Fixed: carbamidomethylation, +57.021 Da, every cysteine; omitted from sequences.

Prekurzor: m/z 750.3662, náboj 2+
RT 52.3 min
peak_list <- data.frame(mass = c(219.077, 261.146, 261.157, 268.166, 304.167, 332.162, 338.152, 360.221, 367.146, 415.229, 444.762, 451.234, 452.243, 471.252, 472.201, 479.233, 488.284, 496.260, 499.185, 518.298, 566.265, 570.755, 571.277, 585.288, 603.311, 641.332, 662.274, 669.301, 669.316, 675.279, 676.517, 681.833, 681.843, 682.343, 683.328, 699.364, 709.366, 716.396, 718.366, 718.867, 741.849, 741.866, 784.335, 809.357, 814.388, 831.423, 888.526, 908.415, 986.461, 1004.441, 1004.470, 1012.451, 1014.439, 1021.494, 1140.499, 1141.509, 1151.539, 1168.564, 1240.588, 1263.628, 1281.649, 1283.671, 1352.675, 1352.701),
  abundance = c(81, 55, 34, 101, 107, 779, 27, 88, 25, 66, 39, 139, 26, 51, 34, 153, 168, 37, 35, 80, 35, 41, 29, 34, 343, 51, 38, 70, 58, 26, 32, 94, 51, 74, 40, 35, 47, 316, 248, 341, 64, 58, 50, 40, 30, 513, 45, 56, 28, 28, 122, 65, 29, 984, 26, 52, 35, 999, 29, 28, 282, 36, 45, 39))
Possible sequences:
1) M[+15.9949]ALFW[+3.9949]DLDQVNK 0.90
Mods: oxidation on M1 and oxidation to kynurenine on W5
Error: +3.5 ppm
Bond coverage: 10 of 11
Protein match: Glutamate dehydrogenase (NEF87_004432, A0ABY6HZ48)
Protein positions: 360-371
Precursor neutral mass: 1498.718 Da
Assigned peaks:
ion	m/z
y2 +NK	261.157
y3 +V	360.221
y4 +Q	488.284
y5 +D	603.311
y6 +L	716.396
y7 +D	831.423
y8 +W[+3.9949]	1021.494
y9 +F	1168.564
y10 +L	1281.649
y10^2+	641.332
y11 +A	1352.675
b2 +M[+15.9949]A	219.077
b3 +L	332.162
b4 +F	479.233
b5 +W[+3.9949]	669.301
b6 +D	784.335
b8 +LD	1012.451
b9 +Q	1140.499
y4-NH3	471.252
y6-NH3	699.364
y7-NH3	814.388
y8-NH3	1004.470
y9-NH3	1151.539
y10-H2O	1263.628
b3-CH4SO	268.166
a3	304.167
precursor-CH4SO^2+	718.366
precursor-NH3^2+	741.849
int. FW[+3.9949]	338.152
int. LFW[+3.9949]	451.234
int. DLDQ	472.201
int. LFW[+3.9949]D	566.265
precursor-CH4SO^2+ isotope	718.867

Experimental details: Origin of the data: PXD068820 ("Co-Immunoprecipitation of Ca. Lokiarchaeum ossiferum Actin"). Origin (species): Candidatus Lokiarchaeum ossiferum. Experimental condition: material: formaldehyde-crosslinked cell lysate; treatment: anti-Lokiactin antibody pull-down; extract: immunoprecipitation, on-bead digest. Peptides were generated by digestion with trypsin. Mass spectrometer used: timsTOF HT.